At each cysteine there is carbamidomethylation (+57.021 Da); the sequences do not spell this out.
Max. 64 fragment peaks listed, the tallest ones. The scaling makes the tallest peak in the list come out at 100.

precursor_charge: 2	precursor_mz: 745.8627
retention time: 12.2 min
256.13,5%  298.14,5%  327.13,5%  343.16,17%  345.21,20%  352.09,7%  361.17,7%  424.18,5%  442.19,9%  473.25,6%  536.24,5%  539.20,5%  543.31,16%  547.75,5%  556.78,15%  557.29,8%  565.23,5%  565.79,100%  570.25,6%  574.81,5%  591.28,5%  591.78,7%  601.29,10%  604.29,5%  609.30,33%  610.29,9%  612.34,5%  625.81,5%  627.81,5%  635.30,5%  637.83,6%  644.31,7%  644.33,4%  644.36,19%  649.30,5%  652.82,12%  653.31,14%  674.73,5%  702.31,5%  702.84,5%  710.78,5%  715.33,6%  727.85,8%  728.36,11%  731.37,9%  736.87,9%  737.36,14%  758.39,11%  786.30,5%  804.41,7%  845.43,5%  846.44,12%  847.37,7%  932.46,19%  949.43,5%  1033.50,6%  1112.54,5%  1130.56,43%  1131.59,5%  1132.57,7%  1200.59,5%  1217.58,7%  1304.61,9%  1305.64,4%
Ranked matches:
1) SVSSPTSSNTPTPTK: 0.99
Molecular formula: C61H103N17O26; Matched intensity: 63%; Backbone bonds with an ion: 10 of 14; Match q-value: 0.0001
Interpreted peaks:
- 256.13: b3-H2O
- 343.16: b4-H2O
- 345.21: y3
- 361.17: b4
- 543.31: y5
- 556.78: y11-H2O^2
- 565.79: y11^2
- 609.30: y12^2
- 644.31: y13-NH3^2
- 644.36: y6
- 652.82: y13^2
- 653.31: y13^2 isotope
- 715.33: b8-H2O
- 736.87: p-H2O^2
- 737.36: p-NH3^2
- 758.39: y7
- 845.43: y8
- 847.37: b9
- 932.46: y9
- 1033.50: y10
- 1112.54: y11-H2O
- 1130.56: y11
- 1217.58: y12
- 1304.61: y13

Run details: The sample was prepared from Homo sapiens. Experimental condition: strain: HIEC-6; treatment: anti-Golm1 (GP73) antibody pull-down; extract: immunoprecipitation. Peptides were generated by digestion with trypsin. Mass spectrometer used: Bruker Daltonics timsTOF series.